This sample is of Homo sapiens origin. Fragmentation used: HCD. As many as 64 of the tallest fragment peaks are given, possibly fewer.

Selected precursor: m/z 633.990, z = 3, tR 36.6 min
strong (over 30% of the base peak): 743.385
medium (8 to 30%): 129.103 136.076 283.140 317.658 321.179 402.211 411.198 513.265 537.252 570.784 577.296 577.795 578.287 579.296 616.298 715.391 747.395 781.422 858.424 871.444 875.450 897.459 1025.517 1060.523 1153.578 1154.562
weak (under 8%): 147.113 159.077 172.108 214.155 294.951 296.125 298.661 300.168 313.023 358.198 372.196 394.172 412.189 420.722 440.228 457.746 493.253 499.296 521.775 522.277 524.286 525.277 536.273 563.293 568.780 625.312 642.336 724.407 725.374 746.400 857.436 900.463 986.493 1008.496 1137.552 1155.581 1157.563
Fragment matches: 147.11 [y1 +K]; 321.18 [y3 +SS]; 537.25 [y5 +SQ(deam)]; 317.66 [y6 2+ +P]; 747.40 [y7 +I]; 875.45 [y8 +Q]; 1060.52 [y10 +GQ]; 579.30 [y11 2+ +P]; 871.44 [y16 2+]; 159.08 [b2 +TG]; 402.21 [b4 +SR]; 298.66 [b6 2+ +PP]; 743.39 [b7 +F]; 372.20 [b7 2+]; 420.72 [b8 2+ +P]; 897.46 [b9 +G]; 1025.52 [b10 +Q]; 513.27 [b10 2+]; 1153.58 [b11 +Q]; 577.30 [b11 2+]; 129.10 [y1-H2O]; 616.30 [y6-H2O]; 857.44 [y8-H2O]; 858.42 [y8-NH3]; 493.25 [y9-H2O 2+]; 570.78 [y11-NH3 2+]; 725.37 [b7-H2O]; 440.23 [b9-H2O 2+]; 1008.50 [b10-NH3]; 568.78 [b11-NH3 2+]; 715.39 [a7]; 283.14 [int. PGQ]; 411.20 [int. PGQQ]; 524.29 [int. PGQQI]; 577.80 [b11 2+ iso1]
Proposed sequence: TGSRPPFPGQQIPSQ(deam)SSK [confident, 99%]
Matched intensity: 77%
Organism: Homo sapiens
Order not shown by the fragments: T1-G2, S3-R4, S14-Q15